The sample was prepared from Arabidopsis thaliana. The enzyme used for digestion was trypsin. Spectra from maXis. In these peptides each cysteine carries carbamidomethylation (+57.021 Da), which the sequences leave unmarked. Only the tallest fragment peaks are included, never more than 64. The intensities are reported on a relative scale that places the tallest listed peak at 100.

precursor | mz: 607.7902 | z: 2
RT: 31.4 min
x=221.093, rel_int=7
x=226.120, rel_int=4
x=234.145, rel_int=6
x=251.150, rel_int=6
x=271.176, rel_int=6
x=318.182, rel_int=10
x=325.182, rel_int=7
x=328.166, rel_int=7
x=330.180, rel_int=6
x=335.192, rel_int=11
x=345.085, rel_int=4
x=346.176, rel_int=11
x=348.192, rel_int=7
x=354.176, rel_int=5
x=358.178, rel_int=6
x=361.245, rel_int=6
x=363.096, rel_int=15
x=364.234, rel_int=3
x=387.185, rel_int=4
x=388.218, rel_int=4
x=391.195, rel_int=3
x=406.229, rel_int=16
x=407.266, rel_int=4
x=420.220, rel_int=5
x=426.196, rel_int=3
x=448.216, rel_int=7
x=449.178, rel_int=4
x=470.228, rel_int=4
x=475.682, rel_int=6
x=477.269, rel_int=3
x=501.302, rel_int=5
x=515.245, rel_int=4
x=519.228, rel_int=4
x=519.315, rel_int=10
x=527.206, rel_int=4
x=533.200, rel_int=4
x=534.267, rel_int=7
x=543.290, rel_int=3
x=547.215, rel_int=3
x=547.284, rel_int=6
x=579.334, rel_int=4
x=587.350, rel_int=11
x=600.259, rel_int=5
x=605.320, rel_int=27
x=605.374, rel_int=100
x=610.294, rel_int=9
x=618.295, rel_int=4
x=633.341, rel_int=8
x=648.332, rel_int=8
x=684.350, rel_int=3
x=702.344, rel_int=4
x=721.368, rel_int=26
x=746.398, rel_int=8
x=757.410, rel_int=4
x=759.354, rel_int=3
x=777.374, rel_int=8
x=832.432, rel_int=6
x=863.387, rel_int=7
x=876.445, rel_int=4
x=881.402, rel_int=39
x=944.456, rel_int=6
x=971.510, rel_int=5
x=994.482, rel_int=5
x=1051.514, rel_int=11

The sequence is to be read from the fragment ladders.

The precursor at m/z 607.7902, charge 2+, has a neutral mass of 1213.566 Da.

Series: y; read from: C-terminus; start: water plus a proton (19.018):
y2 234.145: +215.127 = possibly K + S
y3 335.192: +101.047 = T
y4 406.229: +71.037 = A
y5 519.315: +113.086 = L/I
y7 721.368: +202.053 = possibly D + S
y8 881.402: +160.034 = C(+57.02)
y9 994.482: +113.080 = L/I
y10 1051.514: +57.032 = G
Step from the last y ion to MH+: 163.06 = Y

These steps get as far as YGLC<gap 202.053>LAT<gap 215.127>, leaving the gaps open. Any L could be I.

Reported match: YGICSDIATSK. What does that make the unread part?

The gap of 202.053 is SD, calculated 202.059.
The gap of 215.127 is SK, calculated 215.127.
The whole peptide comes to 1213.565 Da, against 1213.566 measured.

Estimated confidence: 99%
Annotation:
881.402	y8
721.368	y7
406.229	y4
363.096	internal CSD
335.192	y3
1051.514	y10
519.315	y5
863.387	y8-18
221.093	b2
234.145	y2
501.302	y5-18
994.482	y9
388.218	y4-18
387.185	internal SDIA
345.085	internal CSD-18